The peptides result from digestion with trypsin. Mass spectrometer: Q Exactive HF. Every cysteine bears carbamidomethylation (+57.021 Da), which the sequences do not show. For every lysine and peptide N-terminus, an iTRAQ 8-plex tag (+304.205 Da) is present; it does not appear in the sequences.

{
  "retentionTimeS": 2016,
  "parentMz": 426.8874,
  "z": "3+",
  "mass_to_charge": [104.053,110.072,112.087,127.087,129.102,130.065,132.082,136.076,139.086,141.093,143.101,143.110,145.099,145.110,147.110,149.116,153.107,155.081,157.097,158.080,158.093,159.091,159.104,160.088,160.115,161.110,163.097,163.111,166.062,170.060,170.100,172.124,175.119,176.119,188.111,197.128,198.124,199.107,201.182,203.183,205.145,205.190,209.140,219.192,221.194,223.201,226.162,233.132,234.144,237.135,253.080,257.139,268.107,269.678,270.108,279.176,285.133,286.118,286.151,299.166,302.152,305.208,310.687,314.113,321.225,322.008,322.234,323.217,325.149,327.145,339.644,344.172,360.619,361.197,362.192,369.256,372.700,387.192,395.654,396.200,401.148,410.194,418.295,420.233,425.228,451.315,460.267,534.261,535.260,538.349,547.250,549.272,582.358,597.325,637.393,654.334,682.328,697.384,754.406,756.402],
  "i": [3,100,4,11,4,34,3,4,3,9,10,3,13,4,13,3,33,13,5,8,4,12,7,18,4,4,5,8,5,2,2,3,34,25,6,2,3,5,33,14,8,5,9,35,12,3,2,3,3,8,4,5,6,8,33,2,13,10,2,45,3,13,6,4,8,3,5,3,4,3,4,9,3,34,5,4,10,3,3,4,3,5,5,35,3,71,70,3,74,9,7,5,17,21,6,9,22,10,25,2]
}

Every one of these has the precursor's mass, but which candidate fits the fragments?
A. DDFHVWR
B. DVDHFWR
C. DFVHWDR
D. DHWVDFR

A, peptide DDFHVWR.

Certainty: 0.99
Fragment matches: H immonium = 110.072, R-NH3 immonium = 112.087, y1-NH3 = 158.093, W immonium = 159.091, y1 = 175.119, y4 2+ = 299.166, y2-NH3 = 344.172, y2 = 361.197, y5 2+ = 372.700, b4 2+ = 410.194, b1 = 420.233, y3 = 460.267, b2 = 535.260, y4 = 597.325, a3 = 654.334, b3 = 682.328